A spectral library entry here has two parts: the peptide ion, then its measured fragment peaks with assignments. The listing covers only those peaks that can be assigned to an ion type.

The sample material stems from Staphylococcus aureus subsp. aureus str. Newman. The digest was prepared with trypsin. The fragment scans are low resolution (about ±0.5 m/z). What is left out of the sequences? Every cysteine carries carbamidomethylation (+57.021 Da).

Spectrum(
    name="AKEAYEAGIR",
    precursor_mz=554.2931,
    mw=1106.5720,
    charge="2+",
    mz=[175.13,183.08,200.08,311.15,329.19,345.20,400.22,416.27,518.88,545.11,692.41,708.41,709.47,763.45,779.48,780.59,792.39,908.49,909.47,933.55],
    relInt=[2,2,10,6,13,5,6,12,28,66,6,32,2,5,50,2,3,100,6,5],
    label=["y1","b2-NH3","b2","b3-H2O","b3","y3","b4","y4","y9^2+","p-H2O^2+","b6","y6","y6 isotope","b7","y7","y7 isotope","a8","y8","y8 isotope","b9"]
)
Match confidence: 99%

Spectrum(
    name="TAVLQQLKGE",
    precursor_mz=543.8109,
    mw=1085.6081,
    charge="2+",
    mz=[173.06,187.08,205.02,272.24,333.20,357.22,367.30,385.29,446.20,457.74,470.41,513.29,534.79,557.38,574.37,623.51,641.39,685.49,702.44,736.44,754.45,797.56,798.56,815.54,865.65,882.62,914.62],
    relInt=[18,3,25,34,57,6,6,23,28,47,15,28,71,10,36,7,20,24,73,19,80,5,5,100,3,81,59],
    label=["b2","y2-H2O","y2","b3","y3","a4","b4-H2O","b4","y4","y8^2+","b9^2+","b5","p-H2O^2+","y5-NH3","y5","b6-H2O","b6","y6-NH3","y6","b7-H2O","b7","y7-H2O","y7-NH3","y7","b8-NH3","b8","y8"]
)
Match confidence: 99%

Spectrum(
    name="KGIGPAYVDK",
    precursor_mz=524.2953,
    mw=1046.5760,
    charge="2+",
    mz=[169.14,186.19,244.18,262.10,281.21,282.25,299.21,339.26,356.25,361.24,496.36,595.41,670.48,687.52,688.53,692.46,693.41,749.42,750.42,786.52,787.51,862.52,863.56,901.56,902.62,919.57,920.65],
    relInt=[4,3,4,26,4,4,7,5,6,10,4,3,3,20,5,26,4,56,10,36,8,24,6,48,12,100,29],
    label=["b2-NH3","b2","y2-H2O","y2","b3-H2O","b3-NH3","b3","b4-NH3","b4","y3","a6","y5","b7-NH3","b7","b7 isotope","y6","y6 isotope","y7","y7 isotope","b8","b8 isotope","y8","y8 isotope","b9","b9 isotope","y9","y9 isotope"]
)
Match confidence: 99%

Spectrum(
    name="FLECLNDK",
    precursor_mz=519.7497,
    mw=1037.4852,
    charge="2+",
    mz=[233.10,261.08,376.17,390.04,489.36,510.48,649.32,663.50,778.36,779.48,891.52],
    relInt=[25,18,7,10,6,37,21,5,100,1,7],
    label=["a2","b2","y3","b3 or y6^2+","y4","p-H2O^2+","y5","b5","y6","y6 isotope","y7"]
)
Match confidence: 99%